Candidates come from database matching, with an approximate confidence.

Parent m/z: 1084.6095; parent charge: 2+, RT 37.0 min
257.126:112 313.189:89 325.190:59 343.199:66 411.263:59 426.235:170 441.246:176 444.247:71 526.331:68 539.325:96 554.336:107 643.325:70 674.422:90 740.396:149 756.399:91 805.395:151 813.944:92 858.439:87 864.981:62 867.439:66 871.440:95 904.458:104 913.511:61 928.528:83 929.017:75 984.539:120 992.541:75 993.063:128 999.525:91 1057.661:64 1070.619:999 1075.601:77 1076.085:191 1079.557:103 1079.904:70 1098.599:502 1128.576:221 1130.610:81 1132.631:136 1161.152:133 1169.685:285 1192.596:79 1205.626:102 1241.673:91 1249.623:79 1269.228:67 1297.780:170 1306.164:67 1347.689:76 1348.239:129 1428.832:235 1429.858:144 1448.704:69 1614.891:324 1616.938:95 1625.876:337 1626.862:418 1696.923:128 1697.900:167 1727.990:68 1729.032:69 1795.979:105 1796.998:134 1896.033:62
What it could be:
1. AIQQLGEMKVPEAVSVLLSR [90%]
Mods: none; Precursor mass error: +0.4 ppm; Explained intensity: 44%; Precursor neutral mass: 2167.204 Da; Order not fixed by the main ion series: A1-I2, G6-E7, P11-V14, S15-R20
Ion assignments: QQ internal (257.13), b3 (313.19), b4 (441.25), b5 (554.34), y6 (674.42), b7 (740.40), b8 (871.44), y17++ (928.53), y18++ (992.54), b9 (999.53), y10 (1070.62), precursor-H2O++ (1075.60), precursor-NH3++ (1076.09), b10 (1098.60), y11 (1169.69), y12 (1297.78), y13 (1428.83), y15 (1614.89), y16 (1727.99)
Another precursor seems to contribute: TLQTIC(+57.02)TLGPGTLVVAPTSVLPNWEAEVKR (3+, m/z 1084.26): b3 (343.20), b4 (444.25), y9 (1128.58), y10 (1241.67), y14 (1625.88), y16 (1795.98)

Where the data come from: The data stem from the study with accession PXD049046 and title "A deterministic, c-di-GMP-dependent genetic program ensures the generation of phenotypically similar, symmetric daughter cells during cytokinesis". The specimen is from Myxococcus xanthus. Sample conditions: material: cells; treatment: biotin 100 µM and cephalexin 35 µg/ml; time: 4 h; medium: 1% CTT liquid medium; extract: streptavidin enrichment of biotinylated proteins, on-bead tryptic digest. Cleavage enzyme: trypsin. Fragmentation was carried out by HCD, with Orbitrap Exploris 480 as the instrument.